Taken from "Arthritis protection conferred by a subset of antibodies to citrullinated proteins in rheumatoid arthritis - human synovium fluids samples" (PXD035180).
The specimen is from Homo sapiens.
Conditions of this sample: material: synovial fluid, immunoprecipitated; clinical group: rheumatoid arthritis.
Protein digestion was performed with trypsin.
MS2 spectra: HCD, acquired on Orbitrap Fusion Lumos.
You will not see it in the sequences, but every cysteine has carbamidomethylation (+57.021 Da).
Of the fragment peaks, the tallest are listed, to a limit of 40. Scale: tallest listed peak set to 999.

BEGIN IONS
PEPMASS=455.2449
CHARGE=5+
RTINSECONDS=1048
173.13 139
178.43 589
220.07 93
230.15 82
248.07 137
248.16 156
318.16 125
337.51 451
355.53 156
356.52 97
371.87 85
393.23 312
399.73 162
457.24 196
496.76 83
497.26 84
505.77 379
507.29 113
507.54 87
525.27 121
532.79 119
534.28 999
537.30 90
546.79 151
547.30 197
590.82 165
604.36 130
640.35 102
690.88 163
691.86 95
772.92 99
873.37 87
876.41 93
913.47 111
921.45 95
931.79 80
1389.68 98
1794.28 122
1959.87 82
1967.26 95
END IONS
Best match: SCSKTVTKTVIGPDGHKEVTK (firm, 99%)
Modifications: only the fixed ones
Monoisotopic mass: 2271.1893 Da
Explained intensity: 56%
From protein: Fibrinogen alpha chain (FGA, P02671)
Location: 460-480
Protein's organism: Homo sapiens
Precursor neutral mass: 2271.188 Da
Annotated peaks: [(220.07, "a2"), (230.15, "y2-H2O"), (248.07, "b2"), (248.16, "y2"), (337.51, "y9^3"), (356.52, "y10^3"), (399.73, "y7^2"), (457.24, "y8^2"), (496.76, "y9-H2O^2"), (497.26, "b9^2"), (505.77, "y9^2"), (525.27, "y10-H2O^2"), (534.28, "y10^2"), (537.30, "y15^3"), (546.79, "b10^2"), (590.82, "y11^2"), (640.35, "y12^2"), (690.88, "y13^2"), (913.47, "y8")]